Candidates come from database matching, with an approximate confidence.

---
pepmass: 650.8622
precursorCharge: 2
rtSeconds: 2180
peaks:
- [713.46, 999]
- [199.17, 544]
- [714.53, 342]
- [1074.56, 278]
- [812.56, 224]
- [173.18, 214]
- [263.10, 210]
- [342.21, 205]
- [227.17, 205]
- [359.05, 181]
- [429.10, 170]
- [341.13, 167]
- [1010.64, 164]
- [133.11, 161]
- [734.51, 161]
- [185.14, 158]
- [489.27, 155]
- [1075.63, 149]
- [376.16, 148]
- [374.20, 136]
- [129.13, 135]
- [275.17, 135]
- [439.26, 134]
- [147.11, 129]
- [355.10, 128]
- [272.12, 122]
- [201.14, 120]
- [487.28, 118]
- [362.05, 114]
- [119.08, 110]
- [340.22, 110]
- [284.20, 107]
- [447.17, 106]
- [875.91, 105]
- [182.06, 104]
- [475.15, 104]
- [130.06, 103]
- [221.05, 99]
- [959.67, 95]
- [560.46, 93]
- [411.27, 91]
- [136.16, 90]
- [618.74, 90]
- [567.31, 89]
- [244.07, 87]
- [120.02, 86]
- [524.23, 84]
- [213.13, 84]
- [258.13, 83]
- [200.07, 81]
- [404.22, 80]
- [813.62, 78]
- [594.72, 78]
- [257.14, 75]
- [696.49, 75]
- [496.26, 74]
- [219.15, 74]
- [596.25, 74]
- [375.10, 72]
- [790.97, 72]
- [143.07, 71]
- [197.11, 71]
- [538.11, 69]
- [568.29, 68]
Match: ILDM(ox)VPELVQK - near certain
Modified residues: oxidation on M4
Calculated mass: 1299.7108 Da
Matched intensity: 46%
Backbone bonds with an ion: 8 of 10
Protein match: Sporulation protein YtfJ (Ccel_1744, B8I2V2)
Organism: Ruminiclostridium cellulolyticum
Order taken from the database: P6-E7
Peak labels:
ion	m/z
y1-H2O	129.13
y1	147.11
a2	199.17
b2	227.17
y2-H2O	257.14
y2-NH3	258.13
y2	275.17
b3	342.21
y3	374.20
y4	487.28
b4	489.27
y6-NH3	696.49
y6	713.46
y6 isotope	714.53
y7	812.56
y7 isotope	813.62
y8	959.67
y9	1074.56
y9 isotope	1075.63

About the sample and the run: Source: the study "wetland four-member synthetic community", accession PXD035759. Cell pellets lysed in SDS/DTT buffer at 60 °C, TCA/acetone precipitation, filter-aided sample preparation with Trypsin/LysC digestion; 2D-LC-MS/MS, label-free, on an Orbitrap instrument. The proteins had been digested by trypsin. How were the spectra acquired? On LTQ Orbitrap Elite, using HCD. The fragment scans are low resolution (about ±0.5 m/z).